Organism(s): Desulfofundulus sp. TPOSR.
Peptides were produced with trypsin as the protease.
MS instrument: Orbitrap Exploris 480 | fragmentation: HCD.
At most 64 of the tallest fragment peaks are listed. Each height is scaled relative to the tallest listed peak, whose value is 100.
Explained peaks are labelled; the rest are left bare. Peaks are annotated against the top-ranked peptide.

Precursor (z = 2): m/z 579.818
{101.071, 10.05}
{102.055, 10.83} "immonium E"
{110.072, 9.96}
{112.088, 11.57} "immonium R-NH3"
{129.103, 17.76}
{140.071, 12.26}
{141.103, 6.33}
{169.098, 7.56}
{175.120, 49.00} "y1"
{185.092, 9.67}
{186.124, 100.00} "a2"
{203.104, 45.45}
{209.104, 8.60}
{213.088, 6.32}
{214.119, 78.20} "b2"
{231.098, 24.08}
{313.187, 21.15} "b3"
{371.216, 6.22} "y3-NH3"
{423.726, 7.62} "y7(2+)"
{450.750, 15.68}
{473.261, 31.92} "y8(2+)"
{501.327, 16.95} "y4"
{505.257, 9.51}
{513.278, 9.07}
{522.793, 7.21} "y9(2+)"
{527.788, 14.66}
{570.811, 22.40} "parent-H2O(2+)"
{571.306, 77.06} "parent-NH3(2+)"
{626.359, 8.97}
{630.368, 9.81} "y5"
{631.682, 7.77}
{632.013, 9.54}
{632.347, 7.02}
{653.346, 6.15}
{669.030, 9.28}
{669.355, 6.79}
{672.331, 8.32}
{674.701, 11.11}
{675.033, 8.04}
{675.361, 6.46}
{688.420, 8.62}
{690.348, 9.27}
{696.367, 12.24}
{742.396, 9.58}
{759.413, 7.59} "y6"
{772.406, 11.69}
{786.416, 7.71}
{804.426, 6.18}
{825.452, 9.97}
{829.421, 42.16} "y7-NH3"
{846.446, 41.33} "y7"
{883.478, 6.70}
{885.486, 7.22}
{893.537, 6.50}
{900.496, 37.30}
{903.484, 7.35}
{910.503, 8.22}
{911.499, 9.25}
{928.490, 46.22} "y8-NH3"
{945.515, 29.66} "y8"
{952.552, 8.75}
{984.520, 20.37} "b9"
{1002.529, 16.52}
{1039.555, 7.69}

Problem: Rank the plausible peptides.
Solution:
1) NVVSEEIGRR	high

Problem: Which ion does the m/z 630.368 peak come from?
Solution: m/z: 630.368 | Ion: y5 | Description: the last 5 residues (EIGRR), charge 1+

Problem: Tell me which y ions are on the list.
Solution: y1, y4, y5, y6, y7, y8 and y9.